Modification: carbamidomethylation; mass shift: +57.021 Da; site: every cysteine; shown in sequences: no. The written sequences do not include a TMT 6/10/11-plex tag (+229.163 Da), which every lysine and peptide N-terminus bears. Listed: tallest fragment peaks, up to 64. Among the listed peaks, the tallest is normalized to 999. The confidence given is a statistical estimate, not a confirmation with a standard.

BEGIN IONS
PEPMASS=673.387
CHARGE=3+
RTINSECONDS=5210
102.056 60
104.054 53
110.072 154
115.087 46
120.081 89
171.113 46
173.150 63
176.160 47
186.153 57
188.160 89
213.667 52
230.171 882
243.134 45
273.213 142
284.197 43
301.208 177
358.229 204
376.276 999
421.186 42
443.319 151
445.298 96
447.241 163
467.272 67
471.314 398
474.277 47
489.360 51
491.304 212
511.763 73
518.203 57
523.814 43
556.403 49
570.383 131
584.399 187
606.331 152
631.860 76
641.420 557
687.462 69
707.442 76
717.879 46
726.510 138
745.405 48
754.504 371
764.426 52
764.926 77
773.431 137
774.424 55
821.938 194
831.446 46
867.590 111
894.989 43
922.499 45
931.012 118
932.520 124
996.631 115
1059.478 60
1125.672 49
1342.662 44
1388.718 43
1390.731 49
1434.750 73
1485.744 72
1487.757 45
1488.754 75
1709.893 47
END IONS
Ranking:
1. AGLLGLLEEMRDDK | confident, 99%
PTMs: only the fixed ones
Chemical formula: C82[13C]8H154N20[15N]2O27S
Share of listed intensity explained: 73%
Cleavages seen: 12 of 13
Precursor neutral mass: 2017.139 Da
Residues whose order the peaks leave open: M10-R11
Fragment matches: 376.276 y1, 230.171 whole tag, 641.420 b5, 471.314 b3, 754.504 b6, 491.304 y2, 358.229 b2, 821.938 b13^2, 584.399 b4, 301.208 b1, 447.241 y5^2, 606.331 y3, 443.319 a3, 273.213 a1, 726.510 a6, 996.631 b8, 867.590 b7, 764.926 b12^2 isotope, 1434.750 y10, 511.763 y6^2, 102.056 E immonium, 518.203 internal-MRDD, 774.424 y11^2, 104.054 M immonium, 764.426 b12^2, 1125.672 b9, 556.403 a4, 745.405 y4-NH3, 474.277 y2-NH3, 171.113 internal-GL, 717.879 y10^2, 243.134 internal-LE, 284.197 internal-GLL

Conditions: This sample is of Mus musculus origin. Experimental condition: material: skeletal muscle. The peptides come from proteins digested with trypsin. The mass spectrometer was Q Exactive HF.